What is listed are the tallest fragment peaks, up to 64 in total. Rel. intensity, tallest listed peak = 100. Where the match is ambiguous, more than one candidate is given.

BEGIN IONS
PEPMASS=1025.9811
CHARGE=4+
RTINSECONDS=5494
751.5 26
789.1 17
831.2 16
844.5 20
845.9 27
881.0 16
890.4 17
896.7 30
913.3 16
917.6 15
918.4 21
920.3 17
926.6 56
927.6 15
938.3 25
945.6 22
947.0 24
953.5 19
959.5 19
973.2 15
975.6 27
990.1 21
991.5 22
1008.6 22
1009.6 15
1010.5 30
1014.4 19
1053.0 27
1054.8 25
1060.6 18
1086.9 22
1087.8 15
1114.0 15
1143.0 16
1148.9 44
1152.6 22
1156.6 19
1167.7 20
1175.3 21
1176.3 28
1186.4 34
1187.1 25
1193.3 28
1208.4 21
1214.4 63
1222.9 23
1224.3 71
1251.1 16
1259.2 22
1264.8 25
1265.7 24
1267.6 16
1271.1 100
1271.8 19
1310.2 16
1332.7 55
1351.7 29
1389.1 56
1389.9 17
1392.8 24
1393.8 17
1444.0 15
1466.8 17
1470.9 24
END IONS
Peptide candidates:
1) YKGIDAIGQAYHSGDTITGSTVHYVDSGM(+15.99)DTGEIIEQR (highly likely, 90%)
PTMs: oxidation on M29
Elemental formula: C175H270N48O64S
Mass error: -2.8 ppm
Explained intensity: 25%
Bonds covered: 12 of 37
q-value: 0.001
Fragment assignments: 789.1 [b15²⁺], 844.5 [y7], 945.6 [y8], 1060.6 [y9], 1148.9 [b33³⁺], 1186.4 [b34³⁺], 1214.4 [y34³⁺], 1224.3 [b35³⁺], 1264.8 [y11], 1265.7 [y11 iso1], 1351.7 [y12], 1392.8 [y26²⁺], 1466.8 [y13]

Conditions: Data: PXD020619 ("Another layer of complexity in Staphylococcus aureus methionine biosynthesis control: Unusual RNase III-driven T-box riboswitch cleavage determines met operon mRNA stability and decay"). Derived from Staphylococcus aureus subsp. aureus str. Newman. The sample: strain: Newman; material: cells; medium: chemically defined medium without methionine; treatment: methionine addition after methionine deprivation; dose: 10 mM methionine; time: 60 min after methionine addition; method: Orbitrap Elite, label-free. The proteins were cleaved with trypsin. Fragment ions were generated by CID. Fragment m/z values are accurate only to about 0.5.